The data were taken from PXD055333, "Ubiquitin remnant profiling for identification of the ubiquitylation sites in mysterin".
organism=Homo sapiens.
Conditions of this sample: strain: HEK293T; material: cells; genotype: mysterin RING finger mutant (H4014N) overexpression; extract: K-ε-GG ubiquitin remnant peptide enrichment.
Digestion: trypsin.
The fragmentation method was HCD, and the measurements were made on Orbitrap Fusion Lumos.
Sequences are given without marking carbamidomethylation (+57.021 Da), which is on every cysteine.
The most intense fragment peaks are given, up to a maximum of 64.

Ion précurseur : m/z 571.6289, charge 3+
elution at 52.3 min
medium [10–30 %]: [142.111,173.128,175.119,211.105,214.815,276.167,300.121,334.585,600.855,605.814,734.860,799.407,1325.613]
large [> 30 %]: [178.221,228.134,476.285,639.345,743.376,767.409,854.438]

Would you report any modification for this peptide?
Yes, as follows: a diglycine remnant of ubiquitin on K7.

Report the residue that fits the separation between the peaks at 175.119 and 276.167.
The gap amounts to 101.048; the matching residue is threonine (T) at residue mass 101.048.

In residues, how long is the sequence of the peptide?
It contains 14 residues.

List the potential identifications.
* VQFGANK(+114.04)SQYSLTR (near certain)

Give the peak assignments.
y1 = 175.119 | b2-NH3 = 211.105 | b2 = 228.134 | y2 = 276.167 | y4 = 476.285 | y9++ = 605.814 | y5 = 639.345 | y12-NH3++ = 734.860 | y12++ = 743.376 | y6 = 767.409 | y7 = 854.438

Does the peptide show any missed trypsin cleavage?
Missed cleavages: none.

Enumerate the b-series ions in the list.
b2.

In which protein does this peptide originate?
Ubiquitin-conjugating enzyme E2 Q1 (UBE2Q1, Q7Z7E8), residues 384 to 397.